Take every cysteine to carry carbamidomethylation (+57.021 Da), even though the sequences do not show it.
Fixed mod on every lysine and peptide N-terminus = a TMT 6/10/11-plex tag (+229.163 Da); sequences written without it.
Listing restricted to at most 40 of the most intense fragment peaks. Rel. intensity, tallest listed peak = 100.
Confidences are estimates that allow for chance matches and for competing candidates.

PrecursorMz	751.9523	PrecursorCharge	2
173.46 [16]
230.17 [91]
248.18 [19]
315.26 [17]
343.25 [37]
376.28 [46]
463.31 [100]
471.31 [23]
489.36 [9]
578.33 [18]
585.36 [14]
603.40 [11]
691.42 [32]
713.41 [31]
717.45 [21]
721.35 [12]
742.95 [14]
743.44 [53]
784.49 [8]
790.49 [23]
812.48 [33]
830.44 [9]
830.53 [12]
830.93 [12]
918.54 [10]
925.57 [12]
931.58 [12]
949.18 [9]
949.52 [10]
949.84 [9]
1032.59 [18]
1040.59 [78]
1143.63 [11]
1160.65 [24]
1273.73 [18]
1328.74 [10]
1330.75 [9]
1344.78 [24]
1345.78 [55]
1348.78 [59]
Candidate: LQNQVLDSK, 99%
Mods: only the fixed ones; Calculated monoisotopic mass: 1501.8870 Da; Error: +2.0 ppm; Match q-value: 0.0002; Observed mass: 1501.890 Da
Fragment annotation: 463.31 [y2], 230.17 [intact tag], 1040.59 [b7], 743.44 [parent-NH3^2+], 376.28 [y1], 343.25 [b1], 812.48 [b5], 691.42 [y4], 713.41 [b4], 1160.65 [y8], 471.31 [b2], 790.49 [y5], 578.33 [y3], 1032.59 [y7], 315.26 [a1], 585.36 [b3], 925.57 [b6], 1143.63 [y8-NH3], 918.54 [y6], 784.49 [a5]

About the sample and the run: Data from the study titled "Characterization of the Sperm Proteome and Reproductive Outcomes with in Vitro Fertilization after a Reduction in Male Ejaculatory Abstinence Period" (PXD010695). Derived from Homo sapiens. Digestion enzyme: trypsin. Instrument = Orbitrap Fusion; fragmentation = HCD.